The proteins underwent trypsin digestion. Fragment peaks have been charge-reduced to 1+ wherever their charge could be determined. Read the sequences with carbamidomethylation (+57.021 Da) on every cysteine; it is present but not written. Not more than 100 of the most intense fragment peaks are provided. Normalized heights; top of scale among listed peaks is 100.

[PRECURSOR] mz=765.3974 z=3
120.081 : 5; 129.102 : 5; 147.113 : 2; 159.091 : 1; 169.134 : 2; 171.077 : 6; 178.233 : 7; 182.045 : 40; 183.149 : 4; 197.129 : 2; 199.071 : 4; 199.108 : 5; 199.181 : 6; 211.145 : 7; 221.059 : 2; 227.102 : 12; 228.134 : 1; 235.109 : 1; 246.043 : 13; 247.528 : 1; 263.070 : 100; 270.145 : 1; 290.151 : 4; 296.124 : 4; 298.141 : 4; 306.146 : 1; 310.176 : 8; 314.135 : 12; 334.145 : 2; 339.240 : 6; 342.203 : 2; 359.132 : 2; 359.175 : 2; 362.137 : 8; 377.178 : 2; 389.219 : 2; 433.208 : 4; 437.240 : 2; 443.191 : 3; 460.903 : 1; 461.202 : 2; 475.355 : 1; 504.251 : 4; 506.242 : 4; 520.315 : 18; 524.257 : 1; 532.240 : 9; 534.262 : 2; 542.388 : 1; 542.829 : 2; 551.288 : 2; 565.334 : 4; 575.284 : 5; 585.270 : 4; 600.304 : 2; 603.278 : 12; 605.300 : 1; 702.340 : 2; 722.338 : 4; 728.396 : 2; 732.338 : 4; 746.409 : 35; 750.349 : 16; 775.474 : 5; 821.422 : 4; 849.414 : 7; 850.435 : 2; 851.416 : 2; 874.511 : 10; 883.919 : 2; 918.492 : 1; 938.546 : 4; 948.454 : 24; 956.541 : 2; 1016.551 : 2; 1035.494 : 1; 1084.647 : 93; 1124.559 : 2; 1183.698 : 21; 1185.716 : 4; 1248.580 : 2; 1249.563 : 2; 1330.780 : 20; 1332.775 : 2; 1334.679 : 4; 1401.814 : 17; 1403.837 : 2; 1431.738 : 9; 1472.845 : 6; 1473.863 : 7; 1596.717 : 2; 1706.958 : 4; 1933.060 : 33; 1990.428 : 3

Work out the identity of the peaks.
147.113 -> y1 | 310.176 -> y2 | 520.315 -> y4 | 746.409 -> y6 | 874.511 -> y7 | 1084.647 -> y9 | 542.829 -> y9 2+ | 1183.698 -> y10 | 1330.780 -> y11 | 1401.814 -> y12 | 1472.845 -> y13 | 1706.958 -> y15 | 918.492 -> y16 2+ | 1933.060 -> y17 | 1016.551 -> y18 2+ | 263.070 -> b2 | 362.137 -> b3 | 129.102 -> y1-H2O | 728.396 -> y6-H2O | 199.071 -> b2-CH4SO | 298.141 -> b3-CH4SO | 334.145 -> a3 | 169.134 -> internal VP-CO | 183.149 -> internal PL-CO | 197.129 -> internal VP | 199.108 -> internal PE-CO | 211.145 -> internal PL | 227.102 -> internal PE | 235.109 -> internal SF | 290.151 -> internal FAA | 296.124 -> internal PES-H2O | 306.146 -> internal SFA | 314.135 -> internal PES | 339.240 -> internal PLK | 389.219 -> internal AAFV | 437.240 -> internal PEPI | 461.202 -> internal PESF | 532.240 -> internal PESFA | 565.334 -> internal PLKPE | 600.304 -> internal PEPIY | 603.278 -> internal PESFAA | 120.081 -> immonium F

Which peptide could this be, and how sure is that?
DM(ox)VPESFAAFVPLKPEPIYK (high)

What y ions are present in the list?
y1, y2, y4, y6, y7, y9, y10, y11, y12, y13, y15, y16, y17 and y18.

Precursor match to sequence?
The deviation from the calculated m/z of 765.3974 is 0.0 ppm.

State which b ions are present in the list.
b2 and b3.